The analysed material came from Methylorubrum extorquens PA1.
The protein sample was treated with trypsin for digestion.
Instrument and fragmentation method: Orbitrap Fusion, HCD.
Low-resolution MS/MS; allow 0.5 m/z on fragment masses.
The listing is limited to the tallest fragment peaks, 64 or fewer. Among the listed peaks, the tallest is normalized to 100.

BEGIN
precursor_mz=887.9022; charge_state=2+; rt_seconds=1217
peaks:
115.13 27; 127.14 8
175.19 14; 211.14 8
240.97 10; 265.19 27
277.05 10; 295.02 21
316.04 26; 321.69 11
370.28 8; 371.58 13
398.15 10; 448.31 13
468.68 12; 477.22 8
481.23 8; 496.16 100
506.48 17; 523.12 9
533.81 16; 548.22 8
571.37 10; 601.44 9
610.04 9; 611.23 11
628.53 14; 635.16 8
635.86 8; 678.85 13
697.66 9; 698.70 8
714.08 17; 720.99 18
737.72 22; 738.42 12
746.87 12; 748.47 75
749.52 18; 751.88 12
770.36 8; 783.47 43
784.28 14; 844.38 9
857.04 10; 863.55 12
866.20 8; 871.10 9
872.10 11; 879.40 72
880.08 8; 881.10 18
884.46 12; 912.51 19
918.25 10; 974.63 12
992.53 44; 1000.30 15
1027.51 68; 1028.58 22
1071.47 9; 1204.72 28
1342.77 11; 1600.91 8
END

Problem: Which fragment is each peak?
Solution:
175.19 → y(1)
748.47 → y(7)
863.55 → y(8)
992.53 → y(9)
1204.72 → y(11)
571.37 → b(5)
783.47 → b(7)
912.51 → b(8)
1027.51 → b(9)
1600.91 → b(15)
1342.77 → y(12)-H2O
398.15 → b(4)-NH3
884.46 → a(8)
749.52 → y(7) isotope
784.28 → b(7) isotope
1028.58 → b(9) isotope

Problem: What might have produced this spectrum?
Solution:
1. GNENRPDEDLSNTGTR (0.99)

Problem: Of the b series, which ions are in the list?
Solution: b5, b7, b8, b9 and b15.